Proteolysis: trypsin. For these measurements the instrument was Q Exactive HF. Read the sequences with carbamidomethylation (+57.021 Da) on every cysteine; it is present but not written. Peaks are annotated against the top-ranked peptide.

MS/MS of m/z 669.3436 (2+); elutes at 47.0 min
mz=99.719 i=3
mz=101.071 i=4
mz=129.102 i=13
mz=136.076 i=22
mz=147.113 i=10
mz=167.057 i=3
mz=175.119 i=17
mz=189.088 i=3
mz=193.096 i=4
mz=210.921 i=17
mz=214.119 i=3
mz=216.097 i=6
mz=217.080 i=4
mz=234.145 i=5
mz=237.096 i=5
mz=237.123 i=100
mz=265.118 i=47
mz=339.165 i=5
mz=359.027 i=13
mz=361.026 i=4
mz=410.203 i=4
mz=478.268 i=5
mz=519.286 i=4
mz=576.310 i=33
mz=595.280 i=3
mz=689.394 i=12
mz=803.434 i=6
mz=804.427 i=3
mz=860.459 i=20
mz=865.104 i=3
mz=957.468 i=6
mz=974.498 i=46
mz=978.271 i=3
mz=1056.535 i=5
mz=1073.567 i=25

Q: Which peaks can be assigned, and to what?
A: 237.123 a2, 265.118 b2, 974.498 y10, 576.310 y6, 1073.567 y11, 136.076 imm Y, 860.459 y9, 175.119 y1, 689.394 y7, 803.434 y8, 957.468 y10-NH3, 1056.535 y11-NH3, 519.286 y5, 214.119 internal VN

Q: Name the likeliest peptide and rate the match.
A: TYVNGNLGSGTVR, 0.99

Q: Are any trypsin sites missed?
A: It has none.

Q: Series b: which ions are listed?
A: b2.

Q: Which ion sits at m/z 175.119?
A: The identity of the m/z 175.119 peak is y1: the last residue (R), charge 1+.

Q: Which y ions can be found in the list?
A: y1, y5, y6, y7, y8, y9, y10 and y11.